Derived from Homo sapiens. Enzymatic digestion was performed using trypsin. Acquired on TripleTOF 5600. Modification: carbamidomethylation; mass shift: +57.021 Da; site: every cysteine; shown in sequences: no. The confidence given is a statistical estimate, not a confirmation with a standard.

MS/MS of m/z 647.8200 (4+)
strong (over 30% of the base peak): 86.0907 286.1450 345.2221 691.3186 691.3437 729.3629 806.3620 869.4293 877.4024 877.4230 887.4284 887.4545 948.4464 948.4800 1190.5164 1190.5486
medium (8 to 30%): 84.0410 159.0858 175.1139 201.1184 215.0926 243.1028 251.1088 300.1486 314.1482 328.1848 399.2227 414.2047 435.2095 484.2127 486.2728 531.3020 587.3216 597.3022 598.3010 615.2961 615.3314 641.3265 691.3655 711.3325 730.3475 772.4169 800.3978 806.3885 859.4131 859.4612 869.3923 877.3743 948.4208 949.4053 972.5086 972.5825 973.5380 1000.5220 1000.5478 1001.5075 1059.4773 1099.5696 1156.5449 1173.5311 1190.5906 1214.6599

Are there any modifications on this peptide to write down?
None to report.

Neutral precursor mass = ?
Multiplying (m/z − 1.00728) by 4 gives a neutral mass of 2587.251 Da.

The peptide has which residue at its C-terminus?
Arginine [R].

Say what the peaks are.
- y3 +GIR, 345.2221
- y4 +W, 531.3020
- y5 +C, 691.3437
- y6 +D, 806.3620
- y7 +A, 877.4024
- y8 +A, 948.4464
- y10 +NQ, 1190.5486
- b6, 729.3629
- b7 +A, 800.3978
- b8 +S, 887.4284
- b9 +I, 1000.5220
- b10 +V, 1099.5696
- y9-NH3, 1059.4773
- y10-NH3, 1173.5311
- b4-H2O, 484.2127
- b4-NH3(2+), 243.1028
- b5-H2O, 597.3022
- b6-H2O, 711.3325
- b8-H2O, 869.4293
- b8-H2O(2+), 435.2095
- b13-NH3(2+), 691.3655
- int(NQA), 314.1482
- int(DAIN), 414.2047
- int(RESL), 486.2728

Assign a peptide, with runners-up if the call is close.
ERESLNASIVDAINQAADCWGIR (very strong)

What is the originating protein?
Stomatin-like protein 2, mitochondrial (STOML2, Q9UJZ1), residues 149 to 171.

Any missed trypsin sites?
Yes, 1; the enzyme did not cut after R2.